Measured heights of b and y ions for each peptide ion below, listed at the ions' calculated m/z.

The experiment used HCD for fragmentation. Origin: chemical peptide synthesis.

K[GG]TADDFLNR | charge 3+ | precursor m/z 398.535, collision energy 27
BEGIN PEAKS
175.119/14 "y1"
201.627/4 "y3++"
265.632/1 "b4++"
275.161/4 "y4++"
289.162/65 "y2"
323.146/1 "b5++"
344.193/20 "b2"
402.246/100 "y3"
415.230/7 "b3"
530.257/8 "b4"
549.314/22 "y4"
645.284/44 "b5"
664.341/12 "y5"
779.368/11 "y6"
792.352/16 "b6"
850.405/2 "y7"
END PEAKS

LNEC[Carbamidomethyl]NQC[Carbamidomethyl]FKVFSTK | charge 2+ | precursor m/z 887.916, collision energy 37
BEGIN PEAKS
147.113/66 "y1"
228.134/97 "b2"
248.160/68 "y2"
335.193/94 "y3"
357.177/46 "b3"
482.261/100 "y4"
581.329/50 "y5"
631.250/6 "b5"
709.424/30 "y6"
856.493/23 "y7"
1016.523/30 "y8"
1258.625/12 "y10"
1293.571/5 "b10"
1418.656/7 "y11"
END PEAKS

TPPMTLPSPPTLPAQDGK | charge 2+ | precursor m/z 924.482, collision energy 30
BEGIN PEAKS
147.113/1 "y1"
199.108/22 "b2"
204.134/10 "y2"
296.160/15 "b3"
319.161/8 "y3"
427.201/21 "b4"
447.220/5 "y4"
512.277/15 "y10++"
518.257/5 "y5"
528.249/12 "b5"
615.310/92 "y6"
641.333/38 "b6"
728.394/10 "y7"
825.417/8 "b8"
829.441/5 "y8"
873.958/40 "y17++"
926.494/11 "y9"
1019.523/1 "b10"
1023.547/98 "y10"
1110.579/11 "y11"
1120.571/3 "b11"
1207.632/100 "y12"
1233.655/4 "b12"
1320.716/13 "y13"
1421.763/6 "y14"
1552.804/3 "y15"
1649.857/14 "y16"
END PEAKS

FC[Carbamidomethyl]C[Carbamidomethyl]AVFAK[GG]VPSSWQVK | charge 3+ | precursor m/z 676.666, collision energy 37
BEGIN PEAKS
147.113/8 "y1"
246.181/7 "y2"
308.106/21 "b2"
374.240/11 "y3"
416.222/13 "y7++"
468.137/12 "b3"
539.174/16 "b4"
560.319/22 "y4"
638.242/12 "b5"
647.351/14 "y5"
734.383/21 "y6"
785.311/3 "b6"
831.436/100 "y7"
856.348/4 "b7"
930.504/15 "y8"
1098.486/1 "b8"
1172.642/3 "y9"
1243.679/2 "y10"
1390.748/2 "y11"
END PEAKS

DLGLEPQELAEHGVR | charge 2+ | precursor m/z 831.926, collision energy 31
BEGIN PEAKS
175.119/3 "y1"
229.118/12 "b2"
286.140/44 "b3"
331.209/6 "y3"
399.224/12 "b4"
468.268/12 "y4"
519.770/2 "y9++"
528.266/7 "b5"
568.296/47 "y10++"
597.310/6 "y5"
632.818/3 "y11++"
668.347/13 "y6"
717.870/4 "y13++"
774.412/2 "y14++"
781.432/11 "y7"
910.474/12 "y8"
1038.533/5 "y9"
1135.585/100 "y10"
1264.628/17 "y11"
1377.712/1 "y12"
1434.734/3 "y13"
END PEAKS

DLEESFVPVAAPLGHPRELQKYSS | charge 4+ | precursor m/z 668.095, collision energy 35
BEGIN PEAKS
106.050/11 "y1"
193.082/8 "y2"
229.118/100 "b2"
356.145/6 "y3"
358.161/34 "b3"
484.240/17 "y4"
487.203/14 "b4"
504.604/35 "y13+++"
528.283/3 "y14+++"
551.962/1 "y15+++"
554.293/6 "y9++"
574.235/17 "b5"
612.299/4 "y5"
617.336/34 "y17+++"
622.823/7 "y10++"
651.333/25 "y11++"
707.875/8 "y12++"
721.304/9 "b6"
725.383/1 "y6"
756.402/100 "y13++"
791.920/29 "y14++"
820.372/13 "b7"
827.439/62 "y15++"
876.973/16 "y16++"
925.500/72 "y17++"
975.034/2 "y18++"
1107.579/17 "y9"
1244.638/2 "y10"
1301.660/2 "y11"
END PEAKS

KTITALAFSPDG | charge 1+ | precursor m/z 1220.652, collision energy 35
BEGIN PEAKS
191.066/2 "y2"
230.150/11 "b2"
288.119/63 "y3"
343.234/19 "b3"
375.151/29 "y4"
444.282/14 "b4"
515.319/73 "b5"
522.219/3 "y5"
593.257/2 "y6"
628.403/82 "b6"
699.440/100 "b7"
706.341/4 "y7"
846.508/65 "b8"
933.540/58 "b9"
1030.593/2 "b10"
1145.620/4 "b11"
END PEAKS

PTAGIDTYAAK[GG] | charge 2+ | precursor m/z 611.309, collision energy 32
BEGIN PEAKS
199.108/26 "b2"
261.156/100 "y1"
270.145/6 "b3"
327.166/20 "b4"
332.193/75 "y2"
403.230/27 "y3"
440.250/9 "b5"
555.277/20 "b6"
566.293/8 "y4"
656.325/11 "b7"
667.341/5 "y5"
782.368/6 "y6"
819.388/8 "b8"
890.425/9 "b9"
895.452/7 "y7"
952.473/7 "y8"
961.463/6 "b10"
1023.511/9 "y9"
1124.558/8 "y10"
END PEAKS

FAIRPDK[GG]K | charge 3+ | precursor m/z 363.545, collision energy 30
BEGIN PEAKS
147.113/13 "y1"
219.113/6 "b2"
379.219/5 "y5++"
389.251/32 "y2"
435.761/45 "y6++"
471.280/100 "y7++"
488.298/2 "b4"
504.278/2 "y3"
601.330/14 "y4"
700.378/4 "b6"
757.432/4 "y5"
END PEAKS

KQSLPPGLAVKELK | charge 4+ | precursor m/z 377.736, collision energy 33
BEGIN PEAKS
147.113/53 "y1"
257.161/39 "b2"
260.197/38 "y2"
318.871/5 "y9+++"
344.193/48 "b3"
351.222/18 "y10+++"
400.766/6 "y7++"
429.276/23 "y8++"
457.277/79 "b4"
477.803/100 "y9++"
517.334/27 "y4"
526.329/27 "y10++"
554.330/2 "b5"
616.403/15 "y5"
687.440/24 "y6"
800.524/9 "y7"
857.545/27 "y8"
954.598/6 "y9"
END PEAKS